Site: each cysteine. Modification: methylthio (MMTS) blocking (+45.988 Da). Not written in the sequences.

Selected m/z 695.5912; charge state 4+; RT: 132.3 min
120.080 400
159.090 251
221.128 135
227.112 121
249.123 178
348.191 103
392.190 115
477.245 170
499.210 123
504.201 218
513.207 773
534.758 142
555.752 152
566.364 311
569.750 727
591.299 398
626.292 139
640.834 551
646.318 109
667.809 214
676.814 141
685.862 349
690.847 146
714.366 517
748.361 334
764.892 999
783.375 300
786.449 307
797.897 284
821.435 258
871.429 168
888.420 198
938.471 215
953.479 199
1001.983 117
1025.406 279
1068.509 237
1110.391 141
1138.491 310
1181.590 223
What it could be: {"GFHQHDSSELITFVLDGIHEDLNR": 0.90}
Modified residues: none
Calculated mass: 2778.3362 Da
Bonds covered: 10 of 23
Residues whose order the peaks leave open: G1-E9, G17-I18, E20-R24
Identified fragments: {"764.892": "y13++", "513.207": "b9++", "569.750": "b10++", "640.834": "y11++", "714.366": "y12++", "120.080": "F immonium", "591.299": "y10++", "1138.491": "b10", "783.375": "y6", "1025.406": "b9", "821.435": "y14++", "1068.509": "y9", "1181.590": "y10", "504.201": "b9-H2O++", "667.809": "b12-H2O++", "953.479": "y8", "249.123": "int TF", "477.245": "y8++", "534.758": "y9++", "676.814": "b12++", "626.292": "b11++", "221.128": "int TF-CO", "392.190": "y6++", "646.318": "y5", "348.191": "int TFV"}

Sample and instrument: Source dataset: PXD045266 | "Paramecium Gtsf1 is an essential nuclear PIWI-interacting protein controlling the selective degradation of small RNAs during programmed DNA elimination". The sample was obtained from Paramecium triaurelia. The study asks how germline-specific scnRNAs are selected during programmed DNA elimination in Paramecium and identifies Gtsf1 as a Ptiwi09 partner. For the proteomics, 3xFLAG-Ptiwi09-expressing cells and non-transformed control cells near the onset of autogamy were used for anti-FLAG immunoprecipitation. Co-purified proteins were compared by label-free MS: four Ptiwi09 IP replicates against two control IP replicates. Recorded for this sample: strain: 51; material: whole cells; time: about 1.5 h before onset of autogamy; extract: anti-FLAG immunoprecipitation. The peptides come from proteins digested with trypsin. For these measurements the instrument was LTQ Orbitrap Elite.